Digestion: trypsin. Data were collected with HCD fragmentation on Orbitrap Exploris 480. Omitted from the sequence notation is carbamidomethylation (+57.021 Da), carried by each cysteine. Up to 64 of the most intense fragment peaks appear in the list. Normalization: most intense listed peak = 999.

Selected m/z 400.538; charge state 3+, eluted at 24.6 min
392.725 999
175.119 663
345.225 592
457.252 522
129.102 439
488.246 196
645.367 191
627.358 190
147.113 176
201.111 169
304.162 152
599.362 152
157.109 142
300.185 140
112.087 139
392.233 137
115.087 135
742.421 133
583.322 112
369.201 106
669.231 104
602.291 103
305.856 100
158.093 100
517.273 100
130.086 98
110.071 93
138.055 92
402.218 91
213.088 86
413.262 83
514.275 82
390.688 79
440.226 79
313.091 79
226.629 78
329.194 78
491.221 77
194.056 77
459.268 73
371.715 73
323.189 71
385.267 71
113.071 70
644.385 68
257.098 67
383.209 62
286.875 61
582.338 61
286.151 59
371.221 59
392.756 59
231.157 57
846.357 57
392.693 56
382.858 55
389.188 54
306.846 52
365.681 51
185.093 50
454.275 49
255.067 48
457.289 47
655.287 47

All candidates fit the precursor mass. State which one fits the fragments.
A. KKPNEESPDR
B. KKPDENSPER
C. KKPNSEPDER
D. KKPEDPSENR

Selected: B, KKPDENSPER.

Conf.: 99%
Annotation: 175.119 y1 +R, 304.162 y2 +E, 201.111 y3 2+ +P, 488.246 y4 +S, 602.291 y5 +N, 846.357 y7 +DE, 129.102 b2 2+ +KK, 157.109 y1-H2O, 158.093 y1-NH3, 286.151 y2-H2O, 226.629 b4-NH3 2+, 112.087 imm(R-NH3)
Further peaks fit a co-eluting peptide: RKGDGLR, charge 2, m/z 401.24; its peaks: 345.225 y3, 457.252 b4, 514.275 b5, 517.273 y5, 627.358 b6, 645.367 y6